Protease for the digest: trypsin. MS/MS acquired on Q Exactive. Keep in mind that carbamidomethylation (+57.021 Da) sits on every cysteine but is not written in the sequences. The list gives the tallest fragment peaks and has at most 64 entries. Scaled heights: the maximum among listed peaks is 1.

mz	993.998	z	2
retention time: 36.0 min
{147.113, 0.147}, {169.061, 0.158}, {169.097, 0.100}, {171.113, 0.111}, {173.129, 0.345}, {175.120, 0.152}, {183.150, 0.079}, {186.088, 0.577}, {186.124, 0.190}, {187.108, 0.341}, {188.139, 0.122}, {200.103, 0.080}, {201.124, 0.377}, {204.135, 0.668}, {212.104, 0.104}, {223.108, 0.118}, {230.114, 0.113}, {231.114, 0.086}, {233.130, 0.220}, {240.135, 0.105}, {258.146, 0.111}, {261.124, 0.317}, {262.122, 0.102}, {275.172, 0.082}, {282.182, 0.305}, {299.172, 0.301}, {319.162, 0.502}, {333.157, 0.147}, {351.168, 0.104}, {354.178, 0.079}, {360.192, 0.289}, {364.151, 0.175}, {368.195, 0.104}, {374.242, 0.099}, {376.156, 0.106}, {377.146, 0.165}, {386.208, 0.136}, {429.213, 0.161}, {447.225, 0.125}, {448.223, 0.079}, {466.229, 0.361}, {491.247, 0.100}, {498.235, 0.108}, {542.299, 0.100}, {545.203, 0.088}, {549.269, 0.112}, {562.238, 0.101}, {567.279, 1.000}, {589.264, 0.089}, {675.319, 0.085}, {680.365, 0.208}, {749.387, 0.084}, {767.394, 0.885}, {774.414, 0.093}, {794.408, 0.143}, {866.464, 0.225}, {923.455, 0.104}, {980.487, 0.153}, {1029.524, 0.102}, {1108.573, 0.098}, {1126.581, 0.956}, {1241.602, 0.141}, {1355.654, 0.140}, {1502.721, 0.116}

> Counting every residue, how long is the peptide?
18 residues long.

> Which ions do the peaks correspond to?
y1 +K = 147.113, y2 +G = 204.135, y3 +D = 319.162, y4 +F = 466.229, y5 +T = 567.279, y6 +I = 680.365, y7 +S = 767.394, y8 +V = 866.464, y9 +Y = 1029.524, y10 +P = 1126.581, y11 +D = 1241.602, y12 +N = 1355.654, y13 +F = 1502.721, b2 +VS = 187.108, y2-H2O = 186.124, y4-H2O = 448.223, y5-H2O = 549.269, y7-H2O = 749.387, y10-H2O = 1108.573, b2-H2O = 169.097, b3-H2O = 282.182, int(IG) = 171.113, int(SI-CO) = 173.129, int(GQ) = 186.088, int(SI) = 201.124, int(PY-CO) = 233.130, int(SIG-H2O) = 240.135, int(SIG) = 258.146, int(PY) = 261.124, int(FN) = 262.122, int(IGQ) = 299.172, int(GQF) = 333.157, int(PYV) = 360.192, int(TFD) = 364.151, int(FND) = 377.146, int(SIGQ) = 386.208, int(PYVS) = 447.225

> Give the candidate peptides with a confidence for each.
VSIGQFNDPYVSITFDGK (firm, 99%)